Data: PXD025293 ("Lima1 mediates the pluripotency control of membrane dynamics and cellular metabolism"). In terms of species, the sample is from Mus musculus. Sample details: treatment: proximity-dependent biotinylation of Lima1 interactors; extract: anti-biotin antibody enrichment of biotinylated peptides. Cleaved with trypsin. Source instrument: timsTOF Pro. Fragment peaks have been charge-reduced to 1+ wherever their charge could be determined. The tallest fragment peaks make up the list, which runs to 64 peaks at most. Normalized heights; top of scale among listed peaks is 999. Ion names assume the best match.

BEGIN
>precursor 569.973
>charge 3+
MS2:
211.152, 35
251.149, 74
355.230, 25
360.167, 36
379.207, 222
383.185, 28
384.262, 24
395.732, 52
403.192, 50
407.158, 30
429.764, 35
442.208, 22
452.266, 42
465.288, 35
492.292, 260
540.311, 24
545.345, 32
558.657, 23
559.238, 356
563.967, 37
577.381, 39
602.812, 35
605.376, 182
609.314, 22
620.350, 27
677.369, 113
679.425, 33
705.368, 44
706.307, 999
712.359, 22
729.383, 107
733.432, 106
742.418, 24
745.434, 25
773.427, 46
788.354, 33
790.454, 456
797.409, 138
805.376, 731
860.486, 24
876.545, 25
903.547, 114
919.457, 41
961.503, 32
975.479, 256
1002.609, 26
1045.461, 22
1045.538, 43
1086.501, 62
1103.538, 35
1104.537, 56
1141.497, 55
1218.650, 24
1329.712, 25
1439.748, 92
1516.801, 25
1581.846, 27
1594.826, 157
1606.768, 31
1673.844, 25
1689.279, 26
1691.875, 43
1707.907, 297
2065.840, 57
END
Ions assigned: 559.238 -> y4; 706.307 -> y5; 805.376 -> y6; 403.192 -> y6^2; 975.479 -> y8; 1103.538 -> y9; 1329.712 -> y11; 729.383 -> y12^2; 1594.826 -> y13; 251.149 -> b2; 379.207 -> b3; 492.292 -> b4; 605.376 -> b5; 733.432 -> b6; 790.454 -> b7; 395.732 -> b7^2; 903.547 -> b8; 1002.609 -> b9; 788.354 -> y6-NH3; 1086.501 -> y9-NH3; 1439.748 -> y12-H2O; 773.427 -> b7-NH3; 577.381 -> a5; 563.967 -> precursor-H2O^3; 1707.907 -> precursor; 355.230 -> internal-QIL
Putative peptide: LHQILQGIVFC(cam)HSR - almost certain
Modified residues: carbamidomethylation on C11 | Calculated mass: 1706.9039 Da | Matched intensity: 78% | Bond coverage: 10 of 13 | Observed mass: 1706.897 Da